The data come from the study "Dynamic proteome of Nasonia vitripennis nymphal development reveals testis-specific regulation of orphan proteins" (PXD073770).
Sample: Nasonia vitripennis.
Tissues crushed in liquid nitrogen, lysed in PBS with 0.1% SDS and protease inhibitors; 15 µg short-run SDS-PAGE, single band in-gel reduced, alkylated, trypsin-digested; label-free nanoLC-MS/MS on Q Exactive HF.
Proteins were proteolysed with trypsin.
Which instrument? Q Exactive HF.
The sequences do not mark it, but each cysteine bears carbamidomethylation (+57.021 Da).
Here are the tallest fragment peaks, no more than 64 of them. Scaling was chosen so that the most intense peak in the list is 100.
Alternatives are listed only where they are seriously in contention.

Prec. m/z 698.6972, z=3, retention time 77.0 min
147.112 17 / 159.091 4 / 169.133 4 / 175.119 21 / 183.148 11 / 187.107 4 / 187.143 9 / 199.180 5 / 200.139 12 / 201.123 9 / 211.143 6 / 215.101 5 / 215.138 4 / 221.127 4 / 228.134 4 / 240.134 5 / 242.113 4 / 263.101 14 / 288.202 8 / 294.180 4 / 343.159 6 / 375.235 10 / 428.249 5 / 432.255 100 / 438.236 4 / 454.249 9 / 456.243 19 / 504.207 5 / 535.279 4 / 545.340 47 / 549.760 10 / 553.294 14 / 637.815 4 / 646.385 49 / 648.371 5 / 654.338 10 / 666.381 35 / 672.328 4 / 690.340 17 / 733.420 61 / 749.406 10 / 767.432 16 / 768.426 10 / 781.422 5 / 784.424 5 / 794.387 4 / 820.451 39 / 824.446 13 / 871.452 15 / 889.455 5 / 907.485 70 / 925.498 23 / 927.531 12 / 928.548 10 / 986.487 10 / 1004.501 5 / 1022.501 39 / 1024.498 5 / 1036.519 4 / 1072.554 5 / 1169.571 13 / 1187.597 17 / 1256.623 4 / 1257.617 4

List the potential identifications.
- LPTGSPITGTFDSSSTLGSLR - 0.95

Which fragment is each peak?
[(175.119, "y1"), (183.148, "a2"), (187.143, "IT-CO internal"), (201.123, "SL internal"), (211.143, "b2"), (215.138, "IT internal"), (242.113, "GSP internal"), (263.101, "FD internal"), (288.202, "y2"), (294.180, "b3-H2O"), (343.159, "PTGS internal"), (375.235, "y3"), (428.249, "a5"), (432.255, "y4"), (438.236, "b5-H2O"), (454.249, "y9^2"), (456.243, "b5"), (535.279, "b6-H2O"), (545.340, "y5"), (553.294, "b6"), (646.385, "y6"), (648.371, "b7-H2O"), (666.381, "b7"), (733.420, "y7"), (749.406, "b8-H2O"), (767.432, "b8"), (820.451, "y8"), (824.446, "b9"), (907.485, "y9"), (925.498, "b10"), (1004.501, "y10-H2O"), (1022.501, "y10"), (1072.554, "b11"), (1169.571, "y11"), (1187.597, "b12"), (1256.623, "b13-H2O"), (1257.617, "b13-H2O+i")]

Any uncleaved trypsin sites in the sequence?
None were missed.

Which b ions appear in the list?
b2, b5, b6, b7, b8, b9, b10, b11 and b12.

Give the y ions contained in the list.
y1, y2, y3, y4, y5, y6, y7, y8, y9, y10 and y11.